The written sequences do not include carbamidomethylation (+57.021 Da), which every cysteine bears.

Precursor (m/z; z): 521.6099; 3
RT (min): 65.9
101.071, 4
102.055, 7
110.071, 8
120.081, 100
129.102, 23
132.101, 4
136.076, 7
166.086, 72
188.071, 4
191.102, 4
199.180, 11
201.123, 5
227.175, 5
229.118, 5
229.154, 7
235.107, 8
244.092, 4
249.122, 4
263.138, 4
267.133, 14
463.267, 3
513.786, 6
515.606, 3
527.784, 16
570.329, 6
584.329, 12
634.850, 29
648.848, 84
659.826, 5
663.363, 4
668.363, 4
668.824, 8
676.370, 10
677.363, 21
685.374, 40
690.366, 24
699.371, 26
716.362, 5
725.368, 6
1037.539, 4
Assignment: LLERQEREIETF (confidence 99%)
Mods: none; Chemical formula: C68H111N19O23; Theoretical neutral mass: 1561.8100 Da; Intensity explained: 67%; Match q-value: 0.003; Source protein: Serine/threonine-protein kinase TAO3 (TAOK3, Q9H2K8); Residues: 864-875; Species: Homo sapiens; Measured neutral mass: 1561.808 Da; Cleavage: one end was not made by the enzyme; Stretches of unproven order: E3-R7
Fragment ions: {"101.071": "imm(Q)", "102.055": "imm(E)", "120.081": "imm(F)", "166.086": "y1", "199.180": "a2", "227.175": "b2", "249.122": "y2-H2O", "267.133": "y2", "463.267": "b7^2+", "515.606": "precursor-H2O^3+", "527.784": "b8^2+", "584.329": "b9^2+", "648.848": "b10^2+", "659.826": "y10-H2O^2+", "668.824": "y10^2+", "690.366": "b11-H2O^2+", "699.371": "b11^2+", "716.362": "y11-H2O^2+", "725.368": "y11^2+", "1037.539": "b8-NH3"}

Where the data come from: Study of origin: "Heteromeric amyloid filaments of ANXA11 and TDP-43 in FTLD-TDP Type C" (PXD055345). The sample material stems from Homo sapiens. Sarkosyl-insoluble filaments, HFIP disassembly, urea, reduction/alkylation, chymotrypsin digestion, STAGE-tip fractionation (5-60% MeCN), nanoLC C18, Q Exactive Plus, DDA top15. Sample conditions: material: prefrontal cortex, sarkosyl-insoluble filament extract; clinical group: FTLD-TDP type C; extract: sarkosyl-insoluble, chymotrypsin digest; fraction: 1. Digest: chymotrypsin. Fragment spectra were generated by HCD and measured on Q Exactive Plus.